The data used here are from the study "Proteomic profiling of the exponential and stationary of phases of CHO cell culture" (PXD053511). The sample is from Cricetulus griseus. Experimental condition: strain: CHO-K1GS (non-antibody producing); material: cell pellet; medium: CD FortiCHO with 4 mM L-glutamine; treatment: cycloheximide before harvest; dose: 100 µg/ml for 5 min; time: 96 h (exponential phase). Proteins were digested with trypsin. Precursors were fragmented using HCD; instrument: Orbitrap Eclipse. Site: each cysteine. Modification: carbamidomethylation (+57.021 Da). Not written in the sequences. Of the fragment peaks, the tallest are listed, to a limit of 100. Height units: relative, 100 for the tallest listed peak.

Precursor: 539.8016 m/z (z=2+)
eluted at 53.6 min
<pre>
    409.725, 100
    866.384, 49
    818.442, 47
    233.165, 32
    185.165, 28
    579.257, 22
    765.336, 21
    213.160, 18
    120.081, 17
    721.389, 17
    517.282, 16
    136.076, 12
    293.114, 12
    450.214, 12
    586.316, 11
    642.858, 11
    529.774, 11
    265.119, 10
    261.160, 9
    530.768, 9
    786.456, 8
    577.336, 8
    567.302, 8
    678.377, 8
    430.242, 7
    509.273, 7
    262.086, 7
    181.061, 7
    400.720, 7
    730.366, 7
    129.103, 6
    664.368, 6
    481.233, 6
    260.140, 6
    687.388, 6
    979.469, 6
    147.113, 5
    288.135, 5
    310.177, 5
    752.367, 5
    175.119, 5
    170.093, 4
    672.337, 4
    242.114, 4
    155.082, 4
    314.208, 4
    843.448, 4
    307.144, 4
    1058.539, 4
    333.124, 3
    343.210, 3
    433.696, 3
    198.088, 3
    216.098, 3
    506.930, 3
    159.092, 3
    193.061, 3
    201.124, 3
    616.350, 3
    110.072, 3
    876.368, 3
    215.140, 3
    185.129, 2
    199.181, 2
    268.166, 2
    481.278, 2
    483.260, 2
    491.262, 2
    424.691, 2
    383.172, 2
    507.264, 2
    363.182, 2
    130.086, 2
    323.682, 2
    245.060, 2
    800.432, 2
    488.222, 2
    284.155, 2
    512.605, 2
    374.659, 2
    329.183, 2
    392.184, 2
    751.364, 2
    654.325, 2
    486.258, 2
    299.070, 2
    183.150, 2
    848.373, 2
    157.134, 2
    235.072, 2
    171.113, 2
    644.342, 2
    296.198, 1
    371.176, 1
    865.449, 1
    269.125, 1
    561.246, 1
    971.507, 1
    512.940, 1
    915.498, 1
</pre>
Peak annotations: 120.08 is imm. F, 129.10 is y(1)-H2O, 130.09 is y(1)-NH3, 136.08 is imm. Y, 147.11 is y(1), 233.17 is a(2), 242.11 is internal PGS, 261.16 is b(2), 268.17 is internal PAV, 310.18 is y(2), 323.68 is y(6)-H2O++, 400.72 is y(8)-H2O++, 409.73 is y(8)++, 483.26 is y(9)++, 509.27 is internal PGSPAV, 577.34 is y(5), 664.37 is y(6), 721.39 is y(7), 800.43 is y(8)-H2O, 818.44 is y(8)
Proposed sequence: LFPGSPAVYK, 99%
Elemental formula: C53H79N11O13
Neutral mass: 1077.589 Da
Residues the ladder does not order: P6-V8
Probable second peptide in the scan: NM(+15.99)ALLSQLYHSPAR, charge 3, m/z 539.61; its peaks: 175.12 is y(1), 262.09 is b(2), 333.12 is b(3), 343.21 is y(3), 430.24 is y(4), 567.30 is y(5), 730.37 is y(6), 843.45 is y(7), 971.51 is y(8), 1058.54 is y(9)